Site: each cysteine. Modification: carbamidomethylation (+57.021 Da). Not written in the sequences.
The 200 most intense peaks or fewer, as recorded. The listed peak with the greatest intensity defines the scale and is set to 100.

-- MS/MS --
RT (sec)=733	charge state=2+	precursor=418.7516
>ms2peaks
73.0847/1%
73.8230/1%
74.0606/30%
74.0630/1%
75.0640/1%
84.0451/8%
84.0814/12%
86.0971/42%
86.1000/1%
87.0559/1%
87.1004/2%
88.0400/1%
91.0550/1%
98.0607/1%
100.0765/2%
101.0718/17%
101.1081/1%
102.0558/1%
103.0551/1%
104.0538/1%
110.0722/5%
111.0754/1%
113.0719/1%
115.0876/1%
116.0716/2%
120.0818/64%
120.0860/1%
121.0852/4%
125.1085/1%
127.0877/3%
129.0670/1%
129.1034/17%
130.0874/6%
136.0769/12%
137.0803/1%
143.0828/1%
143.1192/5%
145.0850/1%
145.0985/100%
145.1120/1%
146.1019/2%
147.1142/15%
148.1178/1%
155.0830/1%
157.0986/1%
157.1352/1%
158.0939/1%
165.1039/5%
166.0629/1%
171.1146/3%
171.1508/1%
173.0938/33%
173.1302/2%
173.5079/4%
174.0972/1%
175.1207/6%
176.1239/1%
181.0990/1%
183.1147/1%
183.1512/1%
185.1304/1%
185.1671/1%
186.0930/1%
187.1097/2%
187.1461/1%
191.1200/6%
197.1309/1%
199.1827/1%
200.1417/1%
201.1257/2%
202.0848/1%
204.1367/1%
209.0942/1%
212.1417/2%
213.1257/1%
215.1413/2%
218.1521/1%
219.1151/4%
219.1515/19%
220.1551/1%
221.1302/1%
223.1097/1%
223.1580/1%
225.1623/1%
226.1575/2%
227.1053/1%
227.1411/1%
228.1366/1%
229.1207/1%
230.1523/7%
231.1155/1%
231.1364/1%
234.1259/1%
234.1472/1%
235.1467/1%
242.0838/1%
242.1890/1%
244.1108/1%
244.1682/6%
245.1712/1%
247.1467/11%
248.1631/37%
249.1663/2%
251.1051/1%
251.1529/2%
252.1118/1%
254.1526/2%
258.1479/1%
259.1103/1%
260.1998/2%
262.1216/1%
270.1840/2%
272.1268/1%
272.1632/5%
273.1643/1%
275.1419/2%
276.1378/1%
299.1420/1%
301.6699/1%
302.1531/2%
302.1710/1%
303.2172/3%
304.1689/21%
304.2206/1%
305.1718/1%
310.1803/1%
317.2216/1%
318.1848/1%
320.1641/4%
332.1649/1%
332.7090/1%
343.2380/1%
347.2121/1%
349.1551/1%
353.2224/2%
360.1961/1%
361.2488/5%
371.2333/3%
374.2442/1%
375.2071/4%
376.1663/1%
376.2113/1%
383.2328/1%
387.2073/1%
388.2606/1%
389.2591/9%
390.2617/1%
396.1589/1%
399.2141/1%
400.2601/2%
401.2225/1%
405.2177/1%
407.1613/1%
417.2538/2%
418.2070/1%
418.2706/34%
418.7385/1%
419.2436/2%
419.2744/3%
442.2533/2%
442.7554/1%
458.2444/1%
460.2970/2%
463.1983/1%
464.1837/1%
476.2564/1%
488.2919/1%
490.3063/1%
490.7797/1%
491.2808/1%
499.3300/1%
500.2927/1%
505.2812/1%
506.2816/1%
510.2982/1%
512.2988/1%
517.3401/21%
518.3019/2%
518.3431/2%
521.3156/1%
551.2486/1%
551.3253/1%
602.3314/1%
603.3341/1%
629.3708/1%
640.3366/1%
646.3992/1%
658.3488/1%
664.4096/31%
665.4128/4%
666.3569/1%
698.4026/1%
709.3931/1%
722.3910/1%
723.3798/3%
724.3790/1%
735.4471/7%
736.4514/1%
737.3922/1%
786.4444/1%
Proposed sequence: TAFVGITK
P(correct): 99%
Modified residues: none
Molecular formula: C39H65N9O11
Theoretical neutral mass: 835.4804 Da
Mass error: +9.9 ppm
Explained intensity: 71%
Bond coverage: 6 of 7
Protein match: Glycine cleavage system H protein, mitochondrial (GCV3, P39726)
Position in protein: 61-68
Protein's organism: Saccharomyces cerevisiae
Neutral mass: 835.489 Da
Matched peaks:
| m/z | ion |
|---|---|
| 74.0606 | a1 |
| 75.0640 | a1 iso1 |
| 84.0814 | imm. K-NH3 |
| 86.0971 | imm. L/I |
| 87.1004 | imm. L/I iso1 |
| 101.1081 | imm. K |
| 120.0818 | imm. F |
| 121.0852 | imm. F iso1 |
| 129.1034 | y1-H2O |
| 130.0874 | y1-NH3 |
| 143.1192 | internal-GI-CO |
| 145.0985 | a2 |
| 146.1019 | a2 iso1 |
| 147.1142 | y1 |
| 148.1178 | y1 iso1 |
| 155.0830 | b2-H2O |
| 157.0986 | internal-VG |
| 171.1146 | internal-GI |
| 173.0938 | b2 |
| 174.0972 | b2 iso1 |
| 187.1461 | internal-IT-CO |
| 191.1200 | internal-AF-CO |
| 197.1309 | internal-IT-H2O |
| 201.1257 | y4-NH3++ |
| 215.1413 | internal-IT |
| 219.1151 | internal-AF |
| 219.1515 | internal-FV-CO |
| 220.1551 | internal-FV-CO iso1 |
| 230.1523 | y2-H2O |
| 231.1364 | y2-NH3 |
| 247.1467 | internal-FV |
| 248.1631 | y2 |
| 249.1663 | y2 iso1 |
| 254.1526 | internal-GIT-H2O |
| 270.1840 | internal-VGI |
| 272.1632 | internal-GIT |
| 273.1643 | internal-GIT iso1 |
| 302.1531 | b3-H2O |
| 304.1689 | internal-FVG |
| 305.1718 | internal-FVG iso1 |
| 318.1848 | internal-AFV |
| 320.1641 | b3 |
| 332.7090 | y6++ |
| 343.2380 | y3-H2O |
| 361.2488 | y3 |
| 371.2333 | internal-VGIT |
| 375.2071 | internal-AFVG |
| 376.2113 | internal-AFVG iso1 |
| 400.2601 | y4-H2O |
| 401.2225 | b4-H2O |
| 417.2538 | internal-FVGI |
| 458.2444 | b5-H2O |
| 476.2564 | b5 |
| 499.3300 | y5-H2O |
| 517.3401 | y5 |
| 518.3431 | y5 iso1 |
| 646.3992 | y6-H2O |
| 664.4096 | y6 |
| 665.4128 | y6 iso1 |
| 735.4471 | y7 |
| 736.4514 | y7 iso1 |

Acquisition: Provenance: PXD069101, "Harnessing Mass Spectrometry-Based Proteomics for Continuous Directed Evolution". Material from Saccharomyces cerevisiae was analysed. Experimental condition: method: nano C18 LC, Orbitrap Fusion DDA, label-free. Digest: trypsin. Fragmentation mode: HCD.